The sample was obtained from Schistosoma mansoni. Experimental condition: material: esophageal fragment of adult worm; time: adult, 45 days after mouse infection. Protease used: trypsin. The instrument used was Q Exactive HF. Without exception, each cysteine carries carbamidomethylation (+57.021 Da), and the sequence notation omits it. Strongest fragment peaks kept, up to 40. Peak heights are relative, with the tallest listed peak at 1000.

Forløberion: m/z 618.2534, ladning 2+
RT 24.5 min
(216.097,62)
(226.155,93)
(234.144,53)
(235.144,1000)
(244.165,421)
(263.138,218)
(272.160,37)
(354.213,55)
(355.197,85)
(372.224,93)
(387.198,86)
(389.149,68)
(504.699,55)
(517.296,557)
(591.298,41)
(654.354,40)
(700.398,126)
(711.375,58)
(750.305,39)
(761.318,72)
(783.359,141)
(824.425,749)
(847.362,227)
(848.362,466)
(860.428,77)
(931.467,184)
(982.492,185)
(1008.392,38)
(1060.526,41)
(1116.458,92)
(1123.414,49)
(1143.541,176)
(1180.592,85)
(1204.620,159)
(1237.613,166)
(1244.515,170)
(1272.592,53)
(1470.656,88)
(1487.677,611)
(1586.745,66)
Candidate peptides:
  IDCPSEM[Oxidation]PDR, probability 90%
Elemental formula: C48H78N14O20S2 | Calculated monoisotopic mass: 1234.4958 Da | Precursor mass error: -2.9 ppm | Matched intensity: 8% | Protein match: Putative chaperonin containing t-complex protein 1, zeta subunit, tcpz (G4V5L4) | Position in protein: 139-148 | Organism: Schistosoma mansoni | Residues whose order the peaks leave open: I1-C3, S5-M7, P8-R10
Peak assignments:
(216.097,62) <unassigned>
(226.155,93) <unassigned>
(234.144,53) <unassigned>
(235.144,1000) <unassigned>
(244.165,421) <unassigned>
(263.138,218) <unassigned>
(272.160,37) <unassigned>
(354.213,55) <unassigned>
(355.197,85) <unassigned>
(372.224,93) <unassigned>
(387.198,86) <y3>
(389.149,68) <b3>
(504.699,55) <unassigned>
(517.296,557) <unassigned>
(591.298,41) <unassigned>
(654.354,40) <unassigned>
(700.398,126) <unassigned>
(711.375,58) <unassigned>
(750.305,39) <y6>
(761.318,72) <unassigned>
(783.359,141) <y7-CH4SO>
(824.425,749) <unassigned>
(847.362,227) <y7>
(848.362,466) <unassigned>
(860.428,77) <unassigned>
(931.467,184) <unassigned>
(982.492,185) <unassigned>
(1008.392,38) <unassigned>
(1060.526,41) <unassigned>
(1116.458,92) <unassigned>
(1123.414,49) <unassigned>
(1143.541,176) <unassigned>
(1180.592,85) <unassigned>
(1204.620,159) <unassigned>
(1237.613,166) <unassigned>
(1244.515,170) <unassigned>
(1272.592,53) <unassigned>
(1470.656,88) <unassigned>
(1487.677,611) <unassigned>
(1586.745,66) <unassigned>